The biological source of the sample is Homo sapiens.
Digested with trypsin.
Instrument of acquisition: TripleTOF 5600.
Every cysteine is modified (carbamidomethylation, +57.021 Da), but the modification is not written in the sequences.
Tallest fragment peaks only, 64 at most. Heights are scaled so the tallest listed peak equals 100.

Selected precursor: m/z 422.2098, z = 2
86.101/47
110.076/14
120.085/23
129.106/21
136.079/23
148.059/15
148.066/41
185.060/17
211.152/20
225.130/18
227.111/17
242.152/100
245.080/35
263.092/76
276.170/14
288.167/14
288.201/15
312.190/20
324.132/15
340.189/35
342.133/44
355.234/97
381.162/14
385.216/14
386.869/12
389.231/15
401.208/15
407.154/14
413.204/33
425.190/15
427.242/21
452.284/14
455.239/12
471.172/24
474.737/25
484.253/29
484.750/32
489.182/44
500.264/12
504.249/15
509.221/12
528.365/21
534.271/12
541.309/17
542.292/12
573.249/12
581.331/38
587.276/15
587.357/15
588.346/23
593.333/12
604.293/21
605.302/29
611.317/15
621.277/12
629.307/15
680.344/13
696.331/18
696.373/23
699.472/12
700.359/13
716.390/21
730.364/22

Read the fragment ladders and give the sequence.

The precursor appears at m/z 422.2098 with charge 2+; its neutral mass is 842.405 Da.

The y ladder begins at 19.018 (water plus a proton) and is read from the C-terminus:
y1 148.059: +129.041 = E
y2 263.092: +115.033 = D
y4 489.182: +226.090 = a gap that could be E + P
The gap from the last y ion to the whole peptide (MH+) is 354.23, which corresponds to a gap, left open

b series, N-terminal end first, starting from the mass of a proton (1.007):
b2 242.152: +241.145 = a gap that could be L/I + Q
b3 355.234: +113.082 = L/I
b4 452.284: +97.050 = P
b5 581.331: +129.047 = E
Step from the final b ion to the whole peptide (MH+ - H2O): 244.07 = a gap that could be D + E, or M(+15.99) + P

What the steps support is [gap 241.145]LPEDE; they leave the rest open. Mass does not tell L from I, so L stands for either.

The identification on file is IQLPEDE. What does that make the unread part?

- IQ: calculated 241.143, observed 241.145
Peptide mass: 842.402 Da (calculated).

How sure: fairly high
Fragment annotation:
  242.15 b2
  355.23 b3
  263.09 y2
  489.18 y4
  581.33 b5
  340.19 LPE internal
  245.08 y2-H2O
  413.20 precursor-H2O^2
  471.17 y4-H2O
  148.06 y1
  452.28 b4